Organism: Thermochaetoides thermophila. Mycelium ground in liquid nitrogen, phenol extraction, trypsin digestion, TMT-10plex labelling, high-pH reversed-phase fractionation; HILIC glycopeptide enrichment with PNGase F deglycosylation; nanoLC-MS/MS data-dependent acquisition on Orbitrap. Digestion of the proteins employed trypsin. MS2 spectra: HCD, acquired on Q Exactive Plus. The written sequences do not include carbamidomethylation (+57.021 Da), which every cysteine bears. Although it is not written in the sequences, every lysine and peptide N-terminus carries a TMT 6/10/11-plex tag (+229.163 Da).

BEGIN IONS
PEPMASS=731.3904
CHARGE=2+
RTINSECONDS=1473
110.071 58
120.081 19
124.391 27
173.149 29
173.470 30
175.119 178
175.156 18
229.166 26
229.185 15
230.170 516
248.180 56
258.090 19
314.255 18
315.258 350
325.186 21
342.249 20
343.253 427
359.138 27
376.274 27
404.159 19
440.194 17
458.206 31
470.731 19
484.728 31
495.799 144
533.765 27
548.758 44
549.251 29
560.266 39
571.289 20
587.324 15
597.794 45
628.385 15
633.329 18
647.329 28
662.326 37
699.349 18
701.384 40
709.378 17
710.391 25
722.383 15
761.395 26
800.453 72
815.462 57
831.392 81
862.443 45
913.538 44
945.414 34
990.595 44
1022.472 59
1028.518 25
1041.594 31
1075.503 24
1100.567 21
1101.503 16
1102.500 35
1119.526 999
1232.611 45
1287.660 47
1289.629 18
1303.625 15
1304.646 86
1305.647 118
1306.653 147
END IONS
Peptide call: IPCTVLQMDR
Certainty: very high
Intensity explained: 66% | Bond coverage: 8 of 9 | Species: Chaetomium thermophilum | Neutral mass: 1460.766 Da
Peak annotations: y1 175.119, y5 662.326, y6 761.395, y7 862.443, y8 1022.472, y9 1119.526, y9^2 560.266, b1 343.253, b4 701.384, b5 800.453, b6 913.538, b7 1041.594, b9 1287.660, y3-NH3 404.159, y9-NH3 1102.500, a1 315.258, p-H2O^2 722.383, int PC 258.090, int PCT 359.138, int PCTV 458.206, int PCTVL 571.289, int PCTVLQ 699.349, cleaved tag 230.170